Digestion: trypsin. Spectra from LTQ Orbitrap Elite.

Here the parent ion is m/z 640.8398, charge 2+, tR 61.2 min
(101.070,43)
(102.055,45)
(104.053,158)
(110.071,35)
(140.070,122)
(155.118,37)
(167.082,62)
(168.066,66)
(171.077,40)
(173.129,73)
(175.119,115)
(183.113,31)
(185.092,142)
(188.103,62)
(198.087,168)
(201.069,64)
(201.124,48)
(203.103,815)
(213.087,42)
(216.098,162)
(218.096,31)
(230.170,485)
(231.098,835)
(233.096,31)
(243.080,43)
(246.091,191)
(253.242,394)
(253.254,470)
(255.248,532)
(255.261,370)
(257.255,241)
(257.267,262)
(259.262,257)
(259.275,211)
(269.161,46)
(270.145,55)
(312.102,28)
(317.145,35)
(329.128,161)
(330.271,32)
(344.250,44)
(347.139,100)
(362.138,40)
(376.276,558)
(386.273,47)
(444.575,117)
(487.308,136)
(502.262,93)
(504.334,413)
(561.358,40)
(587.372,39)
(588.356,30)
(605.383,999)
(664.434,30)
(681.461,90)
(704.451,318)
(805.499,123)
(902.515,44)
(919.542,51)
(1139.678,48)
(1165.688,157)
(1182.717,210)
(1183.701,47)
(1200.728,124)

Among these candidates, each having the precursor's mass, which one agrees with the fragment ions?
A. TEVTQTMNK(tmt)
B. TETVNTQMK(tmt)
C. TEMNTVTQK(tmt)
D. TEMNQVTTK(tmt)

It is C, TEMNTVTQK(tmt). The number of matched b and y ions is 2 for A, 2 for B, 8 for C and 5 for D.

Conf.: 0.99
Marked peaks: 376.276 [y1], 504.334 [y2], 605.383 [y3], 704.451 [y4], 805.499 [y5], 919.542 [y6], 231.098 [b2], 362.138 [b3], 487.308 [y2-NH3], 587.372 [y3-H2O], 588.356 [y3-NH3], 902.515 [y6-NH3], 213.087 [b2-H2O], 203.103 [a2], 173.129 [internal-TV-CO], 183.113 [internal-TV-H2O], 188.103 [internal-NT-CO], 198.087 [internal-NT-H2O], 201.124 [internal-TV], 216.098 [internal-NT], 218.096 [internal-MN-CO], 246.091 [internal-MN], 329.128 [internal-MNT-H2O], 347.139 [internal-MNT], 101.070 [imm Q], 102.055 [imm E], 104.053 [imm M], 230.170 [tag ion]